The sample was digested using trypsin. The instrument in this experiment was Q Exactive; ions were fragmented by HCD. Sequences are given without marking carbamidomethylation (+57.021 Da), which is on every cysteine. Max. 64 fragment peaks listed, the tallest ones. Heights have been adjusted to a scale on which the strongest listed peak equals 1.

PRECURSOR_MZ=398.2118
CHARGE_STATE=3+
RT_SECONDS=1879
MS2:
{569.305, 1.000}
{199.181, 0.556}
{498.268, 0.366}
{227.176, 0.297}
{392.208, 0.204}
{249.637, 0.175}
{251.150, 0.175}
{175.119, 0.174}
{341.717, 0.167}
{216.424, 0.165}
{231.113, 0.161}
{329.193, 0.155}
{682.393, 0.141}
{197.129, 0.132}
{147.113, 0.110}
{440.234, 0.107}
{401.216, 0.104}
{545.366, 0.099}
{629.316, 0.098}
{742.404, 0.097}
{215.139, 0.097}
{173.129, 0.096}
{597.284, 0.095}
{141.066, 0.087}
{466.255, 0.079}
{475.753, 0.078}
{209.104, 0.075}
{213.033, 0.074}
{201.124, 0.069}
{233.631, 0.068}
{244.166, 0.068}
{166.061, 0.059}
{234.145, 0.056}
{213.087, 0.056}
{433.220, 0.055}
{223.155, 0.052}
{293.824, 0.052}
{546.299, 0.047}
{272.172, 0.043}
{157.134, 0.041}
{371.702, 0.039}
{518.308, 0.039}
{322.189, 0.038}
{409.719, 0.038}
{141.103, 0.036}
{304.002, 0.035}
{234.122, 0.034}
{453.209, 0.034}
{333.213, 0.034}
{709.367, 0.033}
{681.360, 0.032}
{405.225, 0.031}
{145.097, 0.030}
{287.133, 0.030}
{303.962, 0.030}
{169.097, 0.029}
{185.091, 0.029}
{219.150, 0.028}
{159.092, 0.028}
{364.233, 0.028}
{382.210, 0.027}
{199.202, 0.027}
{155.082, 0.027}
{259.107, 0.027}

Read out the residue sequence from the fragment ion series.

The precursor is at m/z 398.2118, its charge is 3+, and its neutral mass is 1191.614 Da.

y series, reading in from the C-terminus, initial value water plus a proton (19.018):
y1 175.119: +156.101 = R
y2 272.172: +97.053 = P
y3 329.193: +57.021 = G
y4 466.255: +137.062 = H
y5 629.316: +163.061 = Y
y6 742.404: +113.088 = L/I
Subtracting the last y ion from MH+: 450.22 = an unresolved gap

Together the steps give [gap 450.22]LYHGPR, with each open stretch written as its mass. I and L are not distinguished.

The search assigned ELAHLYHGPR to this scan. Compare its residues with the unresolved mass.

Gap 450.22 -> ELAH (450.223)
The peptide's calculated mass is 1191.615 Da.

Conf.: confident, 99%
Peak assignments:
175.119	y1
215.139	a2
233.631	y4 2+
272.172	y2
293.824	y7 3+
322.189	int(LAH)
329.193	y3
371.702	y6 2+
392.208	parent-H2O 3+
433.220	b4-H2O
440.234	y7 2+
466.255	y4
475.753	y8 2+
546.299	b5-H2O
629.316	y5
709.367	b6-H2O
742.404	y6